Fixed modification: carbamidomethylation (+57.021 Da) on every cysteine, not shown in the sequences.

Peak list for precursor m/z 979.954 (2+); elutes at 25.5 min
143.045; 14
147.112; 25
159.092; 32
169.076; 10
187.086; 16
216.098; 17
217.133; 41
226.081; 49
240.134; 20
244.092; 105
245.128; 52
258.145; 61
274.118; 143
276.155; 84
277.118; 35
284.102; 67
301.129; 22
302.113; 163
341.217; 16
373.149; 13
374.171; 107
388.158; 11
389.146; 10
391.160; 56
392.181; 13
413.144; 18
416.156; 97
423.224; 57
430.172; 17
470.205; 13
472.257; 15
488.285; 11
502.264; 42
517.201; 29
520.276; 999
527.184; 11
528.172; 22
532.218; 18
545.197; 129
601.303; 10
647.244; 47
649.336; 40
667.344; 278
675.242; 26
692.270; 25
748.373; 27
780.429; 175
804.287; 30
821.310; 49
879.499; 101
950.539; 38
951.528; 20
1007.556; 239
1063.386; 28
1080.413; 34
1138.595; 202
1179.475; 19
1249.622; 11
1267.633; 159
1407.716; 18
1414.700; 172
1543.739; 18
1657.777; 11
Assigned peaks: 147.112 = y(1) | 276.155 = y(2) | 423.224 = y(3) | 520.276 = y(4) | 667.344 = y(5) | 780.429 = y(6) | 879.499 = y(7) | 950.539 = y(8) | 1007.556 = y(9) | 1138.595 = y(10) | 1267.633 = y(11) | 1414.700 = y(12) | 1543.739 = y(13) | 1657.777 = y(14) | 302.113 = b(2) | 416.156 = b(3) | 545.197 = b(4) | 692.270 = b(5) | 821.310 = b(6) | 1080.413 = b(9) | 1179.475 = b(10) | 258.145 = y(2)-H2O | 502.264 = y(4)-H2O | 649.336 = y(5)-H2O | 1249.622 = y(11)-H2O | 284.102 = b(2)-H2O | 527.184 = b(4)-H2O | 528.172 = b(4)-NH3 | 675.242 = b(5)-NH3 | 804.287 = b(6)-NH3 | 1063.386 = b(9)-NH3 | 274.118 = a(2) | 388.158 = a(3) | 517.201 = a(4) | 216.098 = NE-CO internal | 217.133 = FP-CO internal | 226.081 = NE-H2O internal | 244.092 = NE internal | 245.128 = FP internal | 277.118 = EF internal | 301.129 = WN internal | 341.217 = GAVL internal | 373.149 = NEF-H2O internal | 374.171 = PFE internal | 389.146 = EMGA internal | 391.160 = NEF internal | 430.172 = WNE internal | 159.092 = imm(W)
Proposed sequence: DWNEFEMGAVLFPFEK
How sure: 99%
Other possibilities: none close
Calculated monoisotopic mass: 1957.8920 Da | Precursor neutral mass: 1957.893 Da | Stretches of unproven order: D1-W2

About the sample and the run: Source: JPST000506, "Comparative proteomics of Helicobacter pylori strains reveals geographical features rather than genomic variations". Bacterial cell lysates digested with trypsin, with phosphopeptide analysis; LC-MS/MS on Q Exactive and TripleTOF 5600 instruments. Conditions of this sample: organism: Helicobacter pylori. Proteins were subjected to digestion with trypsin.